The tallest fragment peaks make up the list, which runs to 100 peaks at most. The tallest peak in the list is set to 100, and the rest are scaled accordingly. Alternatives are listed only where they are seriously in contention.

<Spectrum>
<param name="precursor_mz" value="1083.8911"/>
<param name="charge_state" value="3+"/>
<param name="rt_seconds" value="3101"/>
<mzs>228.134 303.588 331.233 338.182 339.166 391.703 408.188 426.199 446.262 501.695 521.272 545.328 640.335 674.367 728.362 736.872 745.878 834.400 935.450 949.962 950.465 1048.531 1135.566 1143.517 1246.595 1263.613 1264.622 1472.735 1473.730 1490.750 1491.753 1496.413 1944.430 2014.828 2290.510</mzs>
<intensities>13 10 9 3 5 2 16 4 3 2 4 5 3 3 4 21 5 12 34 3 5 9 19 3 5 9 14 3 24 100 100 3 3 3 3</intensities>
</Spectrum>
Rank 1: (ac)-ALRQAKQESTEYRRQVQSLTC(cam)EVDALK
Assignment confidence: probable
Modifications: acetylation on the N-terminus and carbamidomethylation on C21; Molecular formula: C136H229N43O47S; Monoisotopic mass: 3248.6572 Da; Mass error: -1.8 ppm; Explained intensity: 83%; Bonds covered: 10 of 26; Organism: Homo sapiens
What each peak is: y3 at 331.233 | y4 at 446.262 | y5 at 545.328 | y6 at 674.367 | y7 at 834.400 | y8 at 935.450 | y9 at 1048.531 | y10 at 1135.566 | y11 at 1263.613 | y13 at 1490.750 | y13²⁺ at 745.878 | y11-NH3 at 1246.595 | y13-H2O at 1472.735 | y13-NH3 at 1473.730 | y13-H2O²⁺ at 736.872 | QV internal at 228.134 | y11 M+1 at 1264.622 | y13 M+1 at 1491.753

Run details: Sample: Homo sapiens. Conditions of this sample: strain: primary adipose-derived stem cells; medium: StemPro E8 serum- and albumin-free medium; time: 24 h preconditioning; method: nanoUPLC C18 reversed phase, Q Exactive Plus, positive mode, label-free. The spectra were recorded with HCD fragmentation.